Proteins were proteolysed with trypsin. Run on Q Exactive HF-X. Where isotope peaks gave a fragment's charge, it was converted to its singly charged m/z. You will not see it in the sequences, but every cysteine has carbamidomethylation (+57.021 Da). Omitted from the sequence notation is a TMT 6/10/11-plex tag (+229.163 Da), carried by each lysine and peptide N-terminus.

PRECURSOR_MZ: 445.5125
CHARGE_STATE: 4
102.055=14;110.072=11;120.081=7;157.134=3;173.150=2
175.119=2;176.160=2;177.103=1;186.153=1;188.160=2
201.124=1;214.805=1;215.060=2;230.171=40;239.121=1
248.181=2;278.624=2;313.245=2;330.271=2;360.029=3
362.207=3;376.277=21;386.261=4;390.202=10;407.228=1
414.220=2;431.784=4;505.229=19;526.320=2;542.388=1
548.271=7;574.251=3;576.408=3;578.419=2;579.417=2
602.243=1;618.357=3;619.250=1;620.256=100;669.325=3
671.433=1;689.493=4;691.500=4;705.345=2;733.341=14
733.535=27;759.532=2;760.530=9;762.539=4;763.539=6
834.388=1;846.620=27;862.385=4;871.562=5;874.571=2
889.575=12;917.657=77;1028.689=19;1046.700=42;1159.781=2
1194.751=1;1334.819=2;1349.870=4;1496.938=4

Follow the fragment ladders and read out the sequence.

The neutral mass of the precursor (m/z 445.5125, 4+) is 1778.021 Da.

y series from the C-terminal end, starting value H2O + H+ (19.018):
y1 376.277: +357.259 = K(+229.16)
y2 733.535: +357.258 = K(+229.16)
y3 846.620: +113.085 = L/I
y4 917.657: +71.037 = A
y5 1046.700: +129.043 = E
y6 1159.781: +113.081 = L/I
Whole peptide (MH+) minus the last y ion: 619.25 = a gap, left open

b ladder as read from the N-terminus, with a proton (1.007) as the base:
b1 390.202: +389.195 = C(+57.02) with the terminal +229.16
b2 505.229: +115.027 = D
b3 620.256: +115.027 = D
b4 733.341: +113.085 = L/I
b5 862.385: +129.044 = E

Match = CDDLEALKK, mass (calc.) = 1778.022 Da. Telling L from I takes more than these masses.

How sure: 99%
What each peak is: {"E immonium": 102.06, "whole tag": 230.17, "a1": 362.21, "y1": 376.28, "b1": 390.20, "b2": 505.23, "int ALK": 542.39, "b3-H2O": 602.24, "b3": 620.26, "int EALK": 671.43, "a4": 705.35, "b4": 733.34, "y2": 733.54, "a5": 834.39, "y3": 846.62, "b5": 862.39, "y4": 917.66, "y5-H2O": 1028.69, "y5": 1046.70, "y6": 1159.78}